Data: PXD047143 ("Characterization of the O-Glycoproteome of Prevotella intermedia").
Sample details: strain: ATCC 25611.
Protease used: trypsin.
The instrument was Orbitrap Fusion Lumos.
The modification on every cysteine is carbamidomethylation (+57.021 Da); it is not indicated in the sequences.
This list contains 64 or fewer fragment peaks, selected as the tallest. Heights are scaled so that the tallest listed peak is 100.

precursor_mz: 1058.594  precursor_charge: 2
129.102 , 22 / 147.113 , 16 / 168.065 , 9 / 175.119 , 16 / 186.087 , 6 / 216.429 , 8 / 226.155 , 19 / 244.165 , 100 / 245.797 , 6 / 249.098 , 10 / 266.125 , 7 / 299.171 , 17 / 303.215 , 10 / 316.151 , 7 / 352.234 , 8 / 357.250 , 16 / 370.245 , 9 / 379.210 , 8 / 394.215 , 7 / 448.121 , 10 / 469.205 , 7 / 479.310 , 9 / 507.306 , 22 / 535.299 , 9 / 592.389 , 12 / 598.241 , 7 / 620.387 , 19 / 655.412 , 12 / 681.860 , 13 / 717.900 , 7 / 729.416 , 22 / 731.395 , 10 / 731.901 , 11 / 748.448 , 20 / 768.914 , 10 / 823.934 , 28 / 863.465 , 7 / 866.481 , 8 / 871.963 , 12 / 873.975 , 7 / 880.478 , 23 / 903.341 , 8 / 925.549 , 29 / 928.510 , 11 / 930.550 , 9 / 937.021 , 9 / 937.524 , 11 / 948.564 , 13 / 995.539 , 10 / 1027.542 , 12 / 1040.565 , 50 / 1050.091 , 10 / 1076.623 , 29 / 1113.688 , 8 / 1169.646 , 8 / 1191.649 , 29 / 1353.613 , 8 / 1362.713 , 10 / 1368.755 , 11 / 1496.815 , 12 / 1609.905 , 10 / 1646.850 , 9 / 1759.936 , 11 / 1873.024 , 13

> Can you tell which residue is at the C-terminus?
Residue: lysine (K).

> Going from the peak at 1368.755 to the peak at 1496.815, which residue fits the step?
Observed 128.060, residue mass 128.059, matched to glutamine (Q).

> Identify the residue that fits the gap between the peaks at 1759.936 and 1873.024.
For a gap of 113.088, the match is leucine or isoleucine (L/I), with residue mass 113.084.

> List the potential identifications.
* LKQHLQSLQS[Formyl]GNVGQLLPK (prob. 90%)

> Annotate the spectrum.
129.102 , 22 y1-H2O / 147.113 , 16 y1 / 168.065 , 9 unknown / 175.119 , 16 unknown / 186.087 , 6 internal GQ / 216.429 , 8 unknown / 226.155 , 19 y2-H2O / 244.165 , 100 y2 / 245.797 , 6 unknown / 249.098 , 10 unknown / 266.125 , 7 internal QH / 299.171 , 17 internal GQL / 303.215 , 10 unknown / 316.151 , 7 unknown / 352.234 , 8 b3-H2O / 357.250 , 16 y3 / 370.245 , 9 b3 / 379.210 , 8 internal QHL / 394.215 , 7 unknown / 448.121 , 10 unknown / 469.205 , 7 unknown / 479.310 , 9 a4 / 507.306 , 22 b4 / 535.299 , 9 unknown / 592.389 , 12 a5 / 598.241 , 7 unknown / 620.387 , 19 b5 / 655.412 , 12 y6 / 681.860 , 13 b12++ / 717.900 , 7 unknown / 729.416 , 22 unknown / 731.395 , 10 b13++ / 731.901 , 11 b13++ isotope / 748.448 , 20 b6 / 768.914 , 10 unknown / 823.934 , 28 b15++ / 863.465 , 7 unknown / 866.481 , 8 unknown / 871.963 , 12 b16-NH3++ / 873.975 , 7 y16++ / 880.478 , 23 b16++ / 903.341 , 8 unknown / 925.549 , 29 y9 / 928.510 , 11 b17-NH3++ / 930.550 , 9 b8-H2O / 937.021 , 9 b17++ / 937.524 , 11 b17++ isotope / 948.564 , 13 b8 / 995.539 , 10 unknown / 1027.542 , 12 unknown / 1040.565 , 50 y10 / 1050.091 , 10 parent-NH3++ / 1076.623 , 29 b9 / 1113.688 , 8 unknown / 1169.646 , 8 unknown / 1191.649 , 29 b10 / 1353.613 , 8 unknown / 1362.713 , 10 b12 / 1368.755 , 11 y13 / 1496.815 , 12 y14 / 1609.905 , 10 y15 / 1646.850 , 9 b15 / 1759.936 , 11 b16 / 1873.024 , 13 b17

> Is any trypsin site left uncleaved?
The number of missed sites is 1: after K2.

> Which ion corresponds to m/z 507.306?
m/z 507.306 is assigned as b4, that is, the first 4 residues (LKQH), charge 1+.

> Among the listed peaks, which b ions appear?
b3, b4, b5, b6, b8, b9, b10, b12, b13, b15, b16 and b17.